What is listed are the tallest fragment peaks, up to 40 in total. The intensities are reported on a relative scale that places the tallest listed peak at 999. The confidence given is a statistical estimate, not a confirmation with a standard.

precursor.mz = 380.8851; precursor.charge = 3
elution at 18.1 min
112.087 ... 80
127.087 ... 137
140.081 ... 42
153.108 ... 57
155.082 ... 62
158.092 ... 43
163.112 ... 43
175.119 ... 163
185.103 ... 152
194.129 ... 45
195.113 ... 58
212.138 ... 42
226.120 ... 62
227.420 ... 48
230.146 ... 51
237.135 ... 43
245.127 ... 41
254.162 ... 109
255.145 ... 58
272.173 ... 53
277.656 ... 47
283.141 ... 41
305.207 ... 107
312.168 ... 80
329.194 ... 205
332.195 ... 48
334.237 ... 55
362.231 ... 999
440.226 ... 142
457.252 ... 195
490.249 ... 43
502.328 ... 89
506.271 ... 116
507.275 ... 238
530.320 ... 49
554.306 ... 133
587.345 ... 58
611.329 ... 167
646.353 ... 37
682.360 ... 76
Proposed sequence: [iTRAQ8plex]-GPAGPQGPR
Confidence in the match: 98%
Runners-up: n/a
Explained intensity: 72% | Protein: Collagen type I alpha 1 chain (COL1A1, A0A452FHU9) | Protein positions: 1084-1092 | Taxon: Capra hircus | Measured neutral mass: 1139.633 Da | Residues whose order the peaks leave open: none
Fragment matches: 362.231 is b1, 329.194 is y3, 457.252 is y4, 611.329 is y6, 175.119 is y1, 440.226 is y4-NH3, 127.087 is internal GP-CO, 554.306 is y5, 254.162 is y2-H2O, 502.328 is a3, 112.087 is imm R-NH3, 312.168 is y3-NH3, 682.360 is y7, 155.082 is internal GP, 226.120 is internal PQ, 587.345 is b4, 255.145 is y2-NH3, 334.237 is a1, 272.173 is y2, 530.320 is b3, 277.656 is y5^2+, 158.092 is y1-NH3, 283.141 is internal GPQ

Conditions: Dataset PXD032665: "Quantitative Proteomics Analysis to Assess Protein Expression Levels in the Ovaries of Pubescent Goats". Organism of origin: Capra hircus. The sample: strain: Anhui white goat; material: ovary; itraq mix: prepubertal and pubertal ovaries. Digestion was done with trypsin. The instrument in this experiment was Q Exactive HF.